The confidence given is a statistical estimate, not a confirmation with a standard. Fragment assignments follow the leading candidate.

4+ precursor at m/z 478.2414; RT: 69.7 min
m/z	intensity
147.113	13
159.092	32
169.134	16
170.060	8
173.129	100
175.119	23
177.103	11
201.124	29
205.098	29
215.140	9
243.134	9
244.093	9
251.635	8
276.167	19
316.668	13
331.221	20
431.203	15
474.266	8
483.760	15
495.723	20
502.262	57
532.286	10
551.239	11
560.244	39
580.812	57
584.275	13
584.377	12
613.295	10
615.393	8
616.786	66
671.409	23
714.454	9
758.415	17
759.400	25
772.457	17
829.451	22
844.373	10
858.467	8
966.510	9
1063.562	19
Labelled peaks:
mz,ion
175.12,y1
251.64,y4++
276.17,y2
502.26,y4
584.28,b10++
613.30,y5-NH3
Likeliest peptide: MKDLHLGEQDLQPETR (prob. 0.90)
Mods: none | Calculated monoisotopic mass: 1908.9364 Da | Precursor error: +0.1 ppm | Bond coverage: 4 of 15 | Observed mass: 1908.936 Da

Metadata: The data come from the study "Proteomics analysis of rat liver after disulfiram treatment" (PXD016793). The material is from Rattus norvegicus. Conditions of this sample: strain: Sprague-Dawley; material: liver; treatment: none (standard diet alone); dose: 0 mg/kg body weight; medium: standard diet; time: 12 weeks. Protein digestion was performed with trypsin. Acquisition details: instrument Q Exactive, fragmentation HCD.